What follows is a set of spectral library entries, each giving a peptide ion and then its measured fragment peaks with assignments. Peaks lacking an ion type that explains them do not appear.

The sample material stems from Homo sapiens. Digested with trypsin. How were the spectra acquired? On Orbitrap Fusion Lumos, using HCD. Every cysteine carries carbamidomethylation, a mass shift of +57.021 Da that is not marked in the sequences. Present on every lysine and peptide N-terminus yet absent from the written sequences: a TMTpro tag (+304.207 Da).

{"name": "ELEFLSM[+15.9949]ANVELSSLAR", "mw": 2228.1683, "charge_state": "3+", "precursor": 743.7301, "Mz": [1342.733,1229.648,1142.611,1059.578,1042.554,1023.566,1005.557,988.540,971.516,936.536,918.521,908.542,874.498,823.452,805.445,795.457,775.430,757.422,676.384,646.389,547.341,533.304,446.272,434.257,420.155,333.123,288.156,246.157,235.075,219.080,217.064,191.085,175.119,120.081], "abundance": [5,12,9,32,6,12,19,36,7,44,3,3,32,94,4,12,54,4,100,23,12,25,9,12,4,3,3,7,12,4,6,4,12,39], "label": ["y13-CH4SO+","y12-CH4SO+","y11-CH4SO+","y10+","y10-NH3+","b6+","b6-H2O+","y9+","y9-NH3+","b5+","b5-H2O+","a5+","y8+","b4+","b4-H2O+","a4+","y7+","y7-H2O+","b3+","y6+","b2+","y5+","y4+","b1+","SM[+15.9949]AN internal","M[+15.9949]AN internal","LSS internal","y2+","SM[+15.9949] internal","M[+15.9949]A internal","SM[+15.9949]-H2O internal","M[+15.9949]A-CO internal","y1+","imm. F"]}
Confidence: 99%